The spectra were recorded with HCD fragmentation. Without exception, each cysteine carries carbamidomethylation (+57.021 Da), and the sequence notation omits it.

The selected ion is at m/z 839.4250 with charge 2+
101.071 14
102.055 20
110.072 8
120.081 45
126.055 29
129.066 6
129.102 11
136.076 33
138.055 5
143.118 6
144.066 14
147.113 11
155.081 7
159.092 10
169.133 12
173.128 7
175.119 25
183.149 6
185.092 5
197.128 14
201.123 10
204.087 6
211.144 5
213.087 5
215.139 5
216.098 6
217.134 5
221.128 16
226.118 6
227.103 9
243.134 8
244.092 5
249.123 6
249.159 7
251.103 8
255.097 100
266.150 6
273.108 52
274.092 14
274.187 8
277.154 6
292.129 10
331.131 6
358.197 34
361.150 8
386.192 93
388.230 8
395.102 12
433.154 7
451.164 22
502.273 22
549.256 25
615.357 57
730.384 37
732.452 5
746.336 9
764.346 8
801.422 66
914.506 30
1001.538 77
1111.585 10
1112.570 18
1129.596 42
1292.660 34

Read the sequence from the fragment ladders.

The precursor at m/z 839.4250 with charge 2+ has a neutral mass of 1676.835 Da.

y series, C-terminal residue first, counted from water plus a proton (19.018):
y1 175.119: +156.101 = R
y2 274.187: +99.068 = V
y3 388.230: +114.043 = N
y4 502.273: +114.043 = N
y5 615.357: +113.084 = L/I
y6 730.384: +115.027 = D
y7 801.422: +71.038 = A
y8 914.506: +113.084 = L/I
y9 1001.538: +87.032 = S
y10 1129.596: +128.058 = Q
y11 1292.660: +163.064 = Y
What is left from the last y ion to MH+: 385.18 = a stretch that the mass alone does not identify

b ladder, read from the N-terminal end, beginning with a proton (1.007):
b1 144.066: +143.059 = T with the terminal +42.01
b2 273.108: +129.042 = E
b3 386.192: +113.084 = L/I
b4 549.256: +163.064 = Y
b6 764.346: +215.090 = a gap (could be N + T, or Q + S, in either order)

Spectrum assigned to [Acetyl]-TELYQSLADLNNVR (calc. 1676.837 Da). Note that the steps do not separate L from I.

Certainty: 0.99
Peak annotations:
immonium Q 101.071
immonium E 102.055
immonium Y 136.076
b1 144.066
internal-SL-CO 173.128
y1 175.119
internal-SL 201.123
internal-EL-CO 215.139
internal-QS 216.098
internal-EL 243.134
internal-LY-CO 249.159
b2-H2O 255.097
b2 273.108
y2 274.187
internal-LY 277.154
internal-YQ 292.129
a3 358.197
b3 386.192
y3 388.230
y4 502.273
b4 549.256
y5 615.357
y6 730.384
b6-H2O 746.336
b6 764.346
y7 801.422
y8 914.506
y9 1001.538
y10-H2O 1111.585
y10-NH3 1112.570
y10 1129.596
y11 1292.660